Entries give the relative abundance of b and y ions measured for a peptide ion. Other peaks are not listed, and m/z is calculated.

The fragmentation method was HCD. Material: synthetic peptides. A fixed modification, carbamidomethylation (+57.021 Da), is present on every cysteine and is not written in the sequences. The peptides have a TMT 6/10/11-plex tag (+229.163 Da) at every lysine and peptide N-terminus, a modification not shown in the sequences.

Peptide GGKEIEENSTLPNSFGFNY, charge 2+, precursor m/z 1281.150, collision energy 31
m/z=287.1917 | intensity=10 | ion=b1
m/z=296.1241 | intensity=60 | ion=y2
m/z=443.1925 | intensity=20 | ion=y3
m/z=500.2140 | intensity=20 | ion=y4
m/z=647.2824 | intensity=60 | ion=y5
m/z=701.4710 | intensity=30 | ion=b3
m/z=701.8826 | intensity=70 | ion=b9++
m/z=734.3144 | intensity=50 | ion=y6
m/z=752.4064 | intensity=330 | ion=b10++
m/z=808.9484 | intensity=760 | ion=b11++
m/z=830.5136 | intensity=90 | ion=b4
m/z=857.4748 | intensity=50 | ion=b12++
m/z=914.4963 | intensity=220 | ion=b13++
m/z=943.5977 | intensity=90 | ion=b5
m/z=945.4101 | intensity=1000 | ion=y8
m/z=958.0123 | intensity=250 | ion=b14++
m/z=1031.5465 | intensity=210 | ion=b15++
m/z=1058.4941 | intensity=110 | ion=y9
m/z=1060.0573 | intensity=350 | ion=b16++
m/z=1072.6403 | intensity=150 | ion=b6
m/z=1133.5914 | intensity=240 | ion=b17++
m/z=1159.5419 | intensity=20 | ion=y10
m/z=1190.6129 | intensity=280 | ion=b18++
m/z=1201.6829 | intensity=140 | ion=b7
m/z=1246.5739 | intensity=20 | ion=y11
m/z=1315.7258 | intensity=150 | ion=b8
m/z=1402.7578 | intensity=110 | ion=b9
m/z=1503.8055 | intensity=290 | ion=b10
m/z=1616.8895 | intensity=730 | ion=b11
m/z=1827.9852 | intensity=40 | ion=b13

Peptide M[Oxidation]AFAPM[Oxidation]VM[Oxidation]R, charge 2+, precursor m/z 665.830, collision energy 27
m/z=175.1190 | intensity=860 | ion=y1
m/z=322.1544 | intensity=70 | ion=y2
m/z=377.2056 | intensity=1000 | ion=b1
m/z=448.2427 | intensity=300 | ion=b2
m/z=595.3112 | intensity=460 | ion=b3
m/z=736.3480 | intensity=100 | ion=y6
m/z=883.4164 | intensity=160 | ion=y7
m/z=910.4364 | intensity=130 | ion=b6
m/z=954.4536 | intensity=210 | ion=y8
m/z=1009.5048 | intensity=110 | ion=b7
m/z=1156.5403 | intensity=70 | ion=b8

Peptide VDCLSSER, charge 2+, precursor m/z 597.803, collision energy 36
m/z=175.1190 | intensity=1000 | ion=y1
m/z=304.1616 | intensity=80 | ion=y2
m/z=329.2386 | intensity=210 | ion=b1
m/z=391.1936 | intensity=60 | ion=y3
m/z=444.2656 | intensity=680 | ion=b2
m/z=478.2256 | intensity=70 | ion=y4
m/z=591.3097 | intensity=100 | ion=y5
m/z=604.2962 | intensity=530 | ion=b3
m/z=717.3802 | intensity=380 | ion=b4
m/z=751.3403 | intensity=860 | ion=y6
m/z=804.4123 | intensity=320 | ion=b5
m/z=866.3672 | intensity=430 | ion=y7
m/z=891.4443 | intensity=270 | ion=b6
m/z=1020.4869 | intensity=400 | ion=b7